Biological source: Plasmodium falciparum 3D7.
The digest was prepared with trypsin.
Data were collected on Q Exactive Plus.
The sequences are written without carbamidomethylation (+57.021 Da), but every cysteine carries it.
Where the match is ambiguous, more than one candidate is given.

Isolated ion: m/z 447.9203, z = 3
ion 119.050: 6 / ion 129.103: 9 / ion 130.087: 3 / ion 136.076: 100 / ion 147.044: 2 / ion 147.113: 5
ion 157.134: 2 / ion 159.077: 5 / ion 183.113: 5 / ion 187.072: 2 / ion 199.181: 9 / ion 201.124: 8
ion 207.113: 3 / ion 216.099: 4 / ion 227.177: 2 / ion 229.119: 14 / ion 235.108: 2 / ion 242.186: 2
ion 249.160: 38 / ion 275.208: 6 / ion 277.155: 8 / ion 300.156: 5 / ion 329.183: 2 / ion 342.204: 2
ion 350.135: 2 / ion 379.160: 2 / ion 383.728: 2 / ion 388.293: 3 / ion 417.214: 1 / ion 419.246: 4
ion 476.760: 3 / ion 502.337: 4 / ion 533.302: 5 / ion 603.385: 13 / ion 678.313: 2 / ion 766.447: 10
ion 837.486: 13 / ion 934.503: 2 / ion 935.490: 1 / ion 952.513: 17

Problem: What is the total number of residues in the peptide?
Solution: Length: 11 residues.

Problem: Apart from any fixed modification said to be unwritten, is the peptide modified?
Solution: Modifications to report: none.

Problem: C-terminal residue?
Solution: Lysine, i.e. K.

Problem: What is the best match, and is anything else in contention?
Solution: YLLDAYTNLKK
Posterior probability: 99%
Alternatives: none

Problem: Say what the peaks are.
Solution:
129.103  y1-H2O+
130.087  y1-NH3+
136.076  Imm-Y
147.113  y1+
159.077  internal DA-CO
187.072  internal DA
199.181  internal LL-CO
201.124  internal LD-CO
207.113  internal AY-CO
216.099  internal TN
227.177  internal LL
229.119  internal LD
235.108  internal AY
242.186  internal LK
249.160  a2+
275.208  y2+
277.155  b2+
300.156  internal LDA
329.183  internal TNL
342.204  internal LLD
350.135  internal DAY
379.160  internal YTN
383.728  y6++
388.293  y3+
419.246  y7++
476.760  y8++
502.337  y4+
533.302  y9++
603.385  y5+
766.447  y6+
837.486  y7+
934.503  y8-H2O+
935.490  y8-NH3+
952.513  y8+

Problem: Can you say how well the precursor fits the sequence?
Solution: Calculated m/z: 447.9186; error: +3.8 ppm.